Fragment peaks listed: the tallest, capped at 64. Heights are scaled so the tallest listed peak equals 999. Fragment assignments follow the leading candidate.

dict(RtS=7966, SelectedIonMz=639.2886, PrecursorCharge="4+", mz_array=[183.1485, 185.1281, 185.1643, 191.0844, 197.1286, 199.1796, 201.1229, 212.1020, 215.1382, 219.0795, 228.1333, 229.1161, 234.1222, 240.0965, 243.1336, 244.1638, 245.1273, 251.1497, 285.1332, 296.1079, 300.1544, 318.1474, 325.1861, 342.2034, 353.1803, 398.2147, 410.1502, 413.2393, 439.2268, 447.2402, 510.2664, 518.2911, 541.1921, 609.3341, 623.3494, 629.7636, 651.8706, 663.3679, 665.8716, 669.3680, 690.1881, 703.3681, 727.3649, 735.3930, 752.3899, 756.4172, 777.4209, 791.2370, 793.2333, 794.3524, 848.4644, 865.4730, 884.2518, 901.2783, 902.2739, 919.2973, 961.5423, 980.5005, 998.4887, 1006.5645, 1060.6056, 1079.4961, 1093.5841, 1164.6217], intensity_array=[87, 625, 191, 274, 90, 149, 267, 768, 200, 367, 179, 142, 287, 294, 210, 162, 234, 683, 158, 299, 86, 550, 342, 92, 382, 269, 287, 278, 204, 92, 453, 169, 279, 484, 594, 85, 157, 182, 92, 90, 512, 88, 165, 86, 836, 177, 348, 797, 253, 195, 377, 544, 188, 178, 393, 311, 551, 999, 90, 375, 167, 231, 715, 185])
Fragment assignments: 251.1497 [b2], 296.1079 [y2], 325.1861 [internal PNI], 398.2147 [b3], 410.1502 [y3], 541.1921 [y4], 609.3341 [b10^2], 663.3679 [b5], 665.8716 [b11^2], 690.1881 [y5], 791.2370 [y6], 901.2783 [y7-H2O], 902.2739 [y7-NH3], 919.2973 [y7], 998.4887 [b17-H2O^2], 1006.5645 [b8]
Possible peptides:
- IHFHKPFVPNISSMQTC(mmts)MNC(mmts)K (confident, 99%)
PTMs: methylthio (MMTS) blocking on C17 and methylthio (MMTS) blocking on C20; Theoretical neutral mass: 2553.1282 Da; Intensity explained: 28%; Cleavages seen: 12 of 20; Protein: Protein LDB19 (LDB19, Q12502); Observed mass: 2553.125 Da; Order not shown by the fragments: I1-H2, H4-K5, P6-V8, P9-N10, S12-M14, C20-K21
Likely also present: LALDLEIATYR, charge 2, m/z 639.36; its peaks: 185.1281 [b2], 413.2393 [b4], 439.2268 [y3], 510.2664 [y4], 623.3494 [y5], 752.3899 [y6], 865.4730 [y7], 980.5005 [y8], 1093.5841 [y9], 1164.6217 [y10]

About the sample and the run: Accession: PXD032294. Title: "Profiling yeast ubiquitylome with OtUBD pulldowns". Species of origin: Saccharomyces cerevisiae. Experimental condition: material: whole cell lysate, affinity pulldown eluate; medium: YPD; time: mid-exponential phase. The enzyme used for digestion was trypsin. Spectrometer: Q Exactive.